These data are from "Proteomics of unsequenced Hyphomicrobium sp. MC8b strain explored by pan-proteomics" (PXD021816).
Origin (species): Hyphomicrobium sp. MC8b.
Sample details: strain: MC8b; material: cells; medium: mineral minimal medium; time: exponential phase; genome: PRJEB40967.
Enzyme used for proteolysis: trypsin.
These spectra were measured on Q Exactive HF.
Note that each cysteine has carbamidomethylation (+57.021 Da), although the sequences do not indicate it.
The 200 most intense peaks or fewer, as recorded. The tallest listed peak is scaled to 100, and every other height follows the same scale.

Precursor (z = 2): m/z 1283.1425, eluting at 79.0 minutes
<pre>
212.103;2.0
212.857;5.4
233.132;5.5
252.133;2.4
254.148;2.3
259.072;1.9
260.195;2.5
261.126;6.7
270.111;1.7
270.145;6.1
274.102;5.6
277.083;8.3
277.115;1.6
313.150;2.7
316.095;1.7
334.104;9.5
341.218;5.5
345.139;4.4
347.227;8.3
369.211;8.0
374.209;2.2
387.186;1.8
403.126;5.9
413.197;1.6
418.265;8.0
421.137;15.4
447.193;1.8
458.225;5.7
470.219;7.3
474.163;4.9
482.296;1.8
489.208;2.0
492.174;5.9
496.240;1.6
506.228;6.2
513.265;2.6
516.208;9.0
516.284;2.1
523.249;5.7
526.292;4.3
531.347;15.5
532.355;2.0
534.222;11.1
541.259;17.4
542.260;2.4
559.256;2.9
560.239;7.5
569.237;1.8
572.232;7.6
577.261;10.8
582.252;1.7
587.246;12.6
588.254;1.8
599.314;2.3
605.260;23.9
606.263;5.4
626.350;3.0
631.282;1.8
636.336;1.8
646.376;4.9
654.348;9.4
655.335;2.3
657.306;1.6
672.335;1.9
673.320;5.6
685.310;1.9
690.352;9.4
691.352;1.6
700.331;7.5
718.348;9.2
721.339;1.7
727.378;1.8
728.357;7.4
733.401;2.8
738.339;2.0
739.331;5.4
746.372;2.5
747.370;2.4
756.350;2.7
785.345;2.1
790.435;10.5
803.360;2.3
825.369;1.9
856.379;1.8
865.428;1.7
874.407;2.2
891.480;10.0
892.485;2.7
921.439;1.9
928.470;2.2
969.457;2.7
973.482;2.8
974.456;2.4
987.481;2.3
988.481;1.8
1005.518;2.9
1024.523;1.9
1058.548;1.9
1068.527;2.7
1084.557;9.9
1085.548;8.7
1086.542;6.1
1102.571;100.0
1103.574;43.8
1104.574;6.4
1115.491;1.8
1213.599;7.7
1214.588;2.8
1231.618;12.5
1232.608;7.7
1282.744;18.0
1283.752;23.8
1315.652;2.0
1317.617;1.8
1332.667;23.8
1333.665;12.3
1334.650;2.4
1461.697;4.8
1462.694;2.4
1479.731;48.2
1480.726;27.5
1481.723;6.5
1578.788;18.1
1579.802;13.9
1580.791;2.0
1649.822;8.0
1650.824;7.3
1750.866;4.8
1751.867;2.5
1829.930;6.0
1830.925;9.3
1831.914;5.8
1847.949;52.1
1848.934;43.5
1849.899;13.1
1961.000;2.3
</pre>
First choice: IASGEM(+15.99)LPTAVFTEPNTGSDLASLK
ID confidence: very strong
PTMs: oxidation on M6; Elemental formula: C111H181N27O40S; Monoisotopic mass: 2564.2680 Da; Error: +1.0 ppm; Matched intensity: 71%; Bonds covered: 19 of 24; Protein match: Acyl-CoA dehydrogenase domain-containing protein (HYPDE_23628, N0B796); Neutral mass: 2564.270 Da; Order not fixed by the main ion series: I1-E5, L24-K25
Peaks accounted for: y2 = 260.195; y3 = 347.227; y4 = 418.265; y5 = 531.347; y6 = 646.376; y7 = 733.401; y8 = 790.435; y9 = 891.480; y10 = 1005.518; y11 = 1102.571; y12 = 1231.618; y13 = 1332.667; y14 = 1479.731; y15 = 1578.788; y16 = 1649.822; y17 = 1750.866; y18 = 1847.949; y19 = 1961.000; b5 = 458.225; b6 = 605.260; b7 = 718.348; b10 = 987.481; b13 = 1334.650; y11-18 = 1084.557; y12-18 = 1213.599; y13-17 = 1315.652; y14-18 = 1461.697; y18-18 = 1829.930; y18-17 = 1830.925; b3-18 = 254.148; b6-64 = 541.259; b6-18 = 587.246; b7-64 = 654.348; b7-18 = 700.331; b10-18 = 969.457; b11-18 = 1068.527; a6 = 577.261; a7 = 690.352; internal-PN = 212.103; internal-M(+15.99)L-28 = 233.132; internal-PTA-18 = 252.133; internal-EM(+15.99)-18 = 259.072; internal-M(+15.99)L = 261.126; internal-PTA = 270.145; internal-SGE = 274.102; internal-EM(+15.99) = 277.083; internal-PNT = 313.150; internal-GEM(+15.99)-18 = 316.095; internal-GEM(+15.99) = 334.104; internal-ASGE = 345.139; internal-PTAV = 369.211; internal-SDLA = 387.186; internal-SGEM(+15.99) = 421.137; internal-GEM(+15.99)L = 447.193; internal-PTAVF = 516.284; internal-PNTGSD = 572.232; y5 isotope = 532.355; b6-64 isotope = 542.260; b6-18 isotope = 588.254; b6 isotope = 606.263; a7 isotope = 691.352; y9 isotope = 892.485; b10 isotope = 988.481; y11 isotope = 1103.574; y11 2nd isotope = 1104.574; y13 isotope = 1333.665; y14-18 isotope = 1462.694; y14 isotope = 1480.726; y14 2nd isotope = 1481.723; y15 isotope = 1579.802; y16 isotope = 1650.824; y17 isotope = 1751.867; y18-17 isotope = 1831.914